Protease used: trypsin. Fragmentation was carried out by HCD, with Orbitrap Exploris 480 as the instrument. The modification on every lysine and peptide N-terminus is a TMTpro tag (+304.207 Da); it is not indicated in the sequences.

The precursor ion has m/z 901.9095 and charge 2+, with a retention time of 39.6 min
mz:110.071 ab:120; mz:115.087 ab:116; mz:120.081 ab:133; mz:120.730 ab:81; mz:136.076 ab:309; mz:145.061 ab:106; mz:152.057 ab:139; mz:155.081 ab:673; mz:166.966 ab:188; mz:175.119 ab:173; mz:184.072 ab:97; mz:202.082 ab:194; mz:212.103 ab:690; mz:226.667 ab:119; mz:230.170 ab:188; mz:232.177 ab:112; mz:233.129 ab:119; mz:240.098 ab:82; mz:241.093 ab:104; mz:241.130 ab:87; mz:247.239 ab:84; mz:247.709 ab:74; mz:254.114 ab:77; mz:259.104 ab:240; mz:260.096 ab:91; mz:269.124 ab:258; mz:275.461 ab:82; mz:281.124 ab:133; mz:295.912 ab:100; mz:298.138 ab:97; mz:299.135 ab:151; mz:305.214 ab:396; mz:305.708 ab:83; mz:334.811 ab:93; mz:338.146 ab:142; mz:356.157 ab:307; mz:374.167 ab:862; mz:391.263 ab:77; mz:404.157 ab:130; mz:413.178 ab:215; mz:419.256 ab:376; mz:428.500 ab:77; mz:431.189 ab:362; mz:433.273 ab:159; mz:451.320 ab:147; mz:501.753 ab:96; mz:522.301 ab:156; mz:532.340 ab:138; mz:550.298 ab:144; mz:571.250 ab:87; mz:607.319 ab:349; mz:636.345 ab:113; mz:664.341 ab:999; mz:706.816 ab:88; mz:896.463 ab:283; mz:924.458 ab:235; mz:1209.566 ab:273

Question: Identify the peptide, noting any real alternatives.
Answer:
1. NMGGPYGGGNYGPGGSG	99%

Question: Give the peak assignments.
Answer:
- 136.076: immonium Y
- 145.061: y2-H2O
- 155.081: internal-GP
- 202.082: y3-H2O
- 212.103: internal-GGP
- 259.104: y4-H2O
- 269.124: internal-GPGG
- 299.135: internal-PGGS
- 305.214: cleaved tag
- 356.157: y5-H2O
- 374.167: y5
- 391.263: a1
- 413.178: y6-H2O
- 419.256: b1
- 431.189: y6
- 522.301: a2
- 550.298: b2
- 607.319: b3
- 636.345: a4
- 664.341: b4
- 896.463: a6
- 924.458: b6
- 1209.566: b10

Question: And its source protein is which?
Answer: Heterogeneous nuclear ribonucleoproteins A2/B1 (HNRNPA2B1, P22626), residues 326 to 342.